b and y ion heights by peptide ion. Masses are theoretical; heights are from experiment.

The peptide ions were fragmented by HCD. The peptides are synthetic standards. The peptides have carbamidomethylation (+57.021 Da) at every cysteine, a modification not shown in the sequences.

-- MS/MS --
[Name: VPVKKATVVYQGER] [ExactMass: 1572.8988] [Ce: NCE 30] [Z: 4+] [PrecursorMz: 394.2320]
175.12 : 35 "y1", 181.10 : 7 "y3^2", 197.13 : 16 "b2", 296.20 : 1 "b3", 304.16 : 9 "y2"
361.18 : 100 "y3", 362.74 : 36 "b7^2", 412.27 : 73 "b8^2", 461.81 : 17 "b9^2", 489.24 : 25 "y4"
543.34 : 4 "b10^2", 623.42 : 2 "b6", 652.30 : 9 "y5", 724.47 : 11 "b7", 751.37 : 2 "y6"
823.54 : 17 "b8", 922.61 : 3 "b9"

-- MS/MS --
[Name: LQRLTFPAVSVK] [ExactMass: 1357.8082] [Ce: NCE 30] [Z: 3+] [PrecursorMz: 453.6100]
147.11 : 16 "y1", 242.15 : 2 "b2", 246.18 : 9 "y2", 300.69 : 80 "y6^2", 306.70 : 7 "b5^2"
333.21 : 22 "y3", 374.22 : 3 "y7^2", 380.23 : 3 "b6^2", 398.25 : 9 "b3", 428.76 : 1 "b7^2"
432.28 : 21 "y4", 464.27 : 3 "b8^2", 481.29 : 9 "y9^2", 503.32 : 37 "y5", 511.34 : 5 "b4"
559.34 : 8 "y10^2", 600.37 : 100 "y6", 612.38 : 50 "b5", 623.37 : 20 "y11^2", 747.44 : 7 "y7"
759.45 : 38 "b6"

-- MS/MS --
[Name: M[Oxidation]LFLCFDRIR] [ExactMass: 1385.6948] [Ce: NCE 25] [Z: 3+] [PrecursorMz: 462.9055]
175.12 : 2 "y1", 222.66 : 3 "y3^2", 261.13 : 7 "b2", 353.70 : 4 "y5^2", 408.20 : 3 "b3"
433.72 : 25 "y6^2", 444.30 : 2 "y3", 490.26 : 35 "y7^2", 563.79 : 100 "y8^2", 620.34 : 22 "y9^2"

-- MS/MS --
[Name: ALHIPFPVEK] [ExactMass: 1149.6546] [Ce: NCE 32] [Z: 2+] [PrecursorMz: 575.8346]
147.11 : 6 "y1", 185.13 : 1 "b2", 276.16 : 9 "y2", 322.19 : 100 "b3", 375.22 : 2 "y3"
388.73 : 5 "b7^2", 435.27 : 22 "b4", 472.28 : 40 "y4", 483.77 : 17 "y8^2", 540.32 : 2 "y9^2"
619.34 : 4 "y5", 679.39 : 5 "b6", 716.40 : 72 "y6", 829.48 : 16 "y7", 875.51 : 1 "b8"
966.54 : 3 "y8"

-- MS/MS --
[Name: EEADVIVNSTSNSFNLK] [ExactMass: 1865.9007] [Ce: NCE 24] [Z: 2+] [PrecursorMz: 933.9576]
259.09 : 8 "b2", 260.20 : 5 "y2", 330.13 : 5 "b3", 374.24 : 8 "y3", 445.16 : 18 "b4"
521.31 : 5 "y4", 544.22 : 44 "b5", 608.34 : 7 "y5", 657.31 : 33 "b6", 662.35 : 2 "y12^2"
722.38 : 6 "y6", 756.38 : 16 "b7", 804.92 : 2 "y15^2", 809.42 : 15 "y7", 870.42 : 3 "b8"
910.46 : 19 "y8", 957.45 : 3 "b9", 997.49 : 30 "y9", 1111.54 : 84 "y10", 1210.61 : 100 "y11"
1323.69 : 71 "y12", 1346.61 : 1 "b13", 1422.76 : 10 "y13", 1537.79 : 7 "y14", 1608.82 : 3 "y15"
1720.80 : 1 "b16"

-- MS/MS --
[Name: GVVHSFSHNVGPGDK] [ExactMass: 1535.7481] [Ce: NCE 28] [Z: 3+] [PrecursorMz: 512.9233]
147.11 : 24 "y1", 157.10 : 29 "b2", 256.17 : 9 "b3", 262.14 : 6 "y2", 286.66 : 1 "y6^2"
319.16 : 3 "y3", 343.68 : 2 "y7^2", 393.22 : 16 "b4", 412.21 : 53 "y8^2", 416.21 : 20 "y4"
426.21 : 42 "b8^2", 455.72 : 13 "y9^2", 473.24 : 71 "y5", 480.26 : 6 "b5", 483.23 : 88 "b9^2"
529.26 : 10 "y10^2", 532.77 : 23 "b10^2", 561.28 : 14 "b11^2", 572.30 : 35 "y6", 572.77 : 73 "y11^2"
609.80 : 1 "b12^2", 627.32 : 3 "b6", 638.32 : 4 "b13^2", 641.30 : 100 "y12^2", 686.35 : 41 "y7"
690.84 : 49 "y13^2", 695.83 : 16 "b14^2", 714.36 : 12 "b7", 823.41 : 4 "y8", 851.42 : 5 "b8"
910.44 : 4 "y9", 965.46 : 3 "b9", 1057.51 : 4 "y10", 1064.53 : 2 "b10", 1121.55 : 1 "b11"
1144.54 : 6 "y11"

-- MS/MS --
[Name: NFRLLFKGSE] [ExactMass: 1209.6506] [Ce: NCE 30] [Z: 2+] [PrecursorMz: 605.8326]
148.06 : 57 "y1", 235.09 : 18 "y2", 262.12 : 5 "b2", 292.11 : 13 "y3", 418.22 : 14 "b3"
420.21 : 35 "y4", 460.28 : 7 "b7^2", 488.79 : 43 "b8^2", 531.30 : 10 "b4", 532.31 : 51 "b9^2"
548.81 : 7 "y9^2", 567.28 : 21 "y5", 644.39 : 59 "b5", 680.36 : 7 "y6", 791.46 : 100 "b6"
793.45 : 8 "y7", 919.55 : 51 "b7", 949.55 : 5 "y8", 976.57 : 6 "b8", 1063.60 : 2 "b9"
1096.61 : 4 "y9"

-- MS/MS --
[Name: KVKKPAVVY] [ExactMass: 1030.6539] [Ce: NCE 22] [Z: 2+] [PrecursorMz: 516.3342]
182.08 : 7 "y1", 228.17 : 4 "b2", 281.15 : 15 "y2", 356.27 : 2 "b3", 376.26 : 4 "b7^2"
425.80 : 100 "b8^2", 452.29 : 2 "y8^2", 484.36 : 4 "b4", 548.31 : 4 "y5", 652.45 : 1 "b6"
676.40 : 4 "y6", 751.52 : 16 "b7", 804.50 : 12 "y7", 850.59 : 5 "b8", 903.57 : 12 "y8"

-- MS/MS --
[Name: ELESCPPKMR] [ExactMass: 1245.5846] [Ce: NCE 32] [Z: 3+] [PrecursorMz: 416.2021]
175.12 : 11 "y1", 243.13 : 3 "b2", 266.16 : 10 "y4^2", 306.16 : 6 "y2", 314.68 : 74 "y5^2"
394.70 : 14 "y6^2", 434.25 : 6 "y3", 438.21 : 8 "y7^2", 502.74 : 8 "y8^2", 531.31 : 47 "y4"
628.36 : 100 "y5", 788.39 : 6 "y6", 875.42 : 3 "y7"